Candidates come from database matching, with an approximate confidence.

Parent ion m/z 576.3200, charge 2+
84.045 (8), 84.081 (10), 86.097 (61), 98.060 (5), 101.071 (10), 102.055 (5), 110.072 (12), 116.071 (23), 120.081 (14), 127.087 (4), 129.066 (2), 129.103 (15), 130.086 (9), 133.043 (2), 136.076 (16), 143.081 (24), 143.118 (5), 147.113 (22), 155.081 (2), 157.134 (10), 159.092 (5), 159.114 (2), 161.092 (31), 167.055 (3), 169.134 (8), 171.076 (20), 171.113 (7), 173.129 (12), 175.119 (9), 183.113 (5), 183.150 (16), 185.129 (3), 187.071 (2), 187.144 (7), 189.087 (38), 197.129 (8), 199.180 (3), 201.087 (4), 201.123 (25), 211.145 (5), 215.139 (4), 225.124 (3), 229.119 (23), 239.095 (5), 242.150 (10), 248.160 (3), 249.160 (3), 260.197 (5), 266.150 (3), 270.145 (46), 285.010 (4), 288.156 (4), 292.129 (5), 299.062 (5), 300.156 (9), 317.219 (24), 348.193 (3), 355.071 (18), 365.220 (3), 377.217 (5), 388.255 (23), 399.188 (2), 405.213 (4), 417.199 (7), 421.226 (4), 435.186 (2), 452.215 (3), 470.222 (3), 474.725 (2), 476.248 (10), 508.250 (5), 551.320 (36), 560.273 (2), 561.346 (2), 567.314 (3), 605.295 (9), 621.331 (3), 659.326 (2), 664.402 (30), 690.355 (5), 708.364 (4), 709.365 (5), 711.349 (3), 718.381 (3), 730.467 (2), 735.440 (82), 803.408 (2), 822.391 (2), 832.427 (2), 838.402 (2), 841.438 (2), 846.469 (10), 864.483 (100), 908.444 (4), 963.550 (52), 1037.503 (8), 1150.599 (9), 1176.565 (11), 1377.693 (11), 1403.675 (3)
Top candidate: STVEAIYAGIK
Probability correct: 99%
PTMs: none; Mass error: +1.8 ppm; Cleavages seen: 9 of 10; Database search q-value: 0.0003; Measured neutral mass: 1150.625 Da
Peaks accounted for: 84.045 is imm E-H2O; 84.081 is imm K-NH3; 86.097 is imm L/I; 101.071 is int AG-CO; 102.055 is imm E; 129.066 is int AG; 129.103 is y1-H2O; 130.086 is y1-NH3; 136.076 is imm Y; 143.118 is int GI-CO; 147.113 is y1; 157.134 is int AI-CO; 161.092 is a2; 171.076 is b2-H2O; 171.113 is int GI; 173.129 is int TV-CO; 183.113 is int TV-H2O; 185.129 is int AI; 189.087 is b2; 201.087 is int EA; 201.123 is int TV; 229.119 is int VE; 242.150 is int AGI; 260.197 is y2; 270.145 is b3-H2O; 288.156 is b3; 292.129 is int YAG; 300.156 is int VEA; 317.219 is y3; 348.193 is int AIY; 388.255 is y4; 399.188 is b4-H2O; 405.213 is int IYAG; 417.199 is b4; 470.222 is b5-H2O; 551.320 is y5; 567.314 is p-H2O++; 664.402 is y6; 735.440 is y7; 846.469 is y8-H2O; 864.483 is y8; 963.550 is y9

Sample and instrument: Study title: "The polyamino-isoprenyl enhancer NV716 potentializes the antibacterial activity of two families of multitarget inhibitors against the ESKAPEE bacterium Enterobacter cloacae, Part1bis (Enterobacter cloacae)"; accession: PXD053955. Sample from Enterobacter cloacae. Experimental condition: strain: ATCC 23355; material: cell lysate; extract: streptavidin enrichment of click-labelled proteins. The sample was digested using trypsin. MS/MS acquired on Q Exactive Plus. Multiply charged fragments may be listed at their singly charged m/z, since the data were charge-deconvoluted.